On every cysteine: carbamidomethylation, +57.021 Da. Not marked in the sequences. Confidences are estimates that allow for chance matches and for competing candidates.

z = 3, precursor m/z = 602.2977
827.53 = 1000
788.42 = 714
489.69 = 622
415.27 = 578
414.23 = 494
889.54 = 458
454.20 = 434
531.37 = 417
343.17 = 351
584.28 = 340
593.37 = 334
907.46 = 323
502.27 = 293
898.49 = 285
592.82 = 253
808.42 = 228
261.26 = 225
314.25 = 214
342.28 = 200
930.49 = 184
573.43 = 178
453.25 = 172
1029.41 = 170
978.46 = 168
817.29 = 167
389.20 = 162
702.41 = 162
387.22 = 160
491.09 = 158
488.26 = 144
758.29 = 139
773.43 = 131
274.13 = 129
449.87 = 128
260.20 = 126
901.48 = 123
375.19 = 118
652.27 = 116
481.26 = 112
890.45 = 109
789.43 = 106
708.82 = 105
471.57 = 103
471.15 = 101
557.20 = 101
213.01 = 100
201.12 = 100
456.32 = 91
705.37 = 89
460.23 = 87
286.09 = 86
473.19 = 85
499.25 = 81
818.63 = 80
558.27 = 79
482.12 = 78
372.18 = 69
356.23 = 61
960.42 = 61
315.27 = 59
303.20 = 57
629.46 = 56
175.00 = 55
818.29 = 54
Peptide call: TACGTPGYVAPEVLQNK (confidence 99%)
Calculated monoisotopic mass: 1803.8825 Da | Share of listed intensity explained: 39% | Backbone bonds with an ion: 7 of 16 | Taxon: Prymnesium parvum | Precursor neutral mass: 1803.871 Da | Order taken from the database: T1-A2, C3-Y8, P11-V13, N16-K17
Assigned peaks:
827.53 = 1000 "y7"
788.42 = 714 "?"
489.69 = 622 "b10^2+"
415.27 = 578 "?"
414.23 = 494 "y7^2+"
889.54 = 458 "?"
454.20 = 434 "b9^2+"
531.37 = 417 "?"
343.17 = 351 "?"
584.28 = 340 "?"
593.37 = 334 "?"
907.46 = 323 "b9"
502.27 = 293 "y4"
898.49 = 285 "y8"
592.82 = 253 "?"
808.42 = 228 "b8"
261.26 = 225 "y2"
314.25 = 214 "?"
342.28 = 200 "?"
930.49 = 184 "?"
573.43 = 178 "?"
453.25 = 172 "?"
1029.41 = 170 "?"
978.46 = 168 "b10"
817.29 = 167 "y15^2+"
389.20 = 162 "y3"
702.41 = 162 "?"
387.22 = 160 "?"
491.09 = 158 "?"
488.26 = 144 "?"
758.29 = 139 "?"
773.43 = 131 "?"
274.13 = 129 "?"
449.87 = 128 "y8^2+"
260.20 = 126 "?"
901.48 = 123 "?"
375.19 = 118 "?"
652.27 = 116 "b13^2+"
481.26 = 112 "?"
890.45 = 109 "?"
789.43 = 106 "?"
708.82 = 105 "b14^2+ or y13^2+"
471.57 = 103 "?"
471.15 = 101 "?"
557.20 = 101 "?"
213.01 = 100 "?"
201.12 = 100 "?"
456.32 = 91 "?"
705.37 = 89 "?"
460.23 = 87 "?"
286.09 = 86 "?"
473.19 = 85 "b5-H2O"
499.25 = 81 "y9^2+"
818.63 = 80 "?"
558.27 = 79 "?"
482.12 = 78 "?"
372.18 = 69 "?"
356.23 = 61 "?"
960.42 = 61 "b10-H2O"
315.27 = 59 "?"
303.20 = 57 "?"
629.46 = 56 "?"
175.00 = 55 "?"
818.29 = 54 "?"

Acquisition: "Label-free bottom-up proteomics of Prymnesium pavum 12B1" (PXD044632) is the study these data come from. The sample analysed here came from Prymnesium parvum. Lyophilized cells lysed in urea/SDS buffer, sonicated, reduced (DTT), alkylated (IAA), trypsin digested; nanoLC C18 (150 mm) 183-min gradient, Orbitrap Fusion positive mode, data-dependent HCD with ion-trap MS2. Conditions of this sample: strain: 12B1; material: lyophilized cell pellet; extract: tryptic peptides (urea/SDS lysate). The peptides come from proteins digested with trypsin. Fragmentation: CID; instrument: Orbitrap Fusion. Low-resolution MS/MS; allow 0.5 m/z on fragment masses.